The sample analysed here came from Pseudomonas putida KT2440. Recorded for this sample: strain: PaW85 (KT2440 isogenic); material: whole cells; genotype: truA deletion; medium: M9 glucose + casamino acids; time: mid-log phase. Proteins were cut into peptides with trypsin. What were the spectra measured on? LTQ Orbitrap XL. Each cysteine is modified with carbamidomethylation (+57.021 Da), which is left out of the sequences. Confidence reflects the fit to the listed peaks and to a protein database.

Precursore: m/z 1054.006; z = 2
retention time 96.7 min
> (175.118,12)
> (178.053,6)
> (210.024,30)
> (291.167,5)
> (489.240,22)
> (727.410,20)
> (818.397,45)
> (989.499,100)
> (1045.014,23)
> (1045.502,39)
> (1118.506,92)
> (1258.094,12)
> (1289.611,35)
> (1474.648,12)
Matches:
1. IRAYELQDGGADTVEANER (very likely, 90%)
Elemental formula: C87H139N27O34
Theoretical neutral mass: 2105.9978 Da
Bond coverage: 4 of 18
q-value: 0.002
Protein: GTP cyclohydrolase-2 (ribA, Q88QH1)
Protein positions: 102-120
Measured neutral mass: 2105.997 Da
Order not shown by the fragments: I1-D8, G9-D12, T13-E15, A16-E18
Annotated peaks: y(1) +R 175.118, y(4) +ANE 489.240, y(7) +TVE 818.397, y(11) 1118.506, b(8) 989.499, b(12) 1289.611, prec-NH3(2+) 1045.502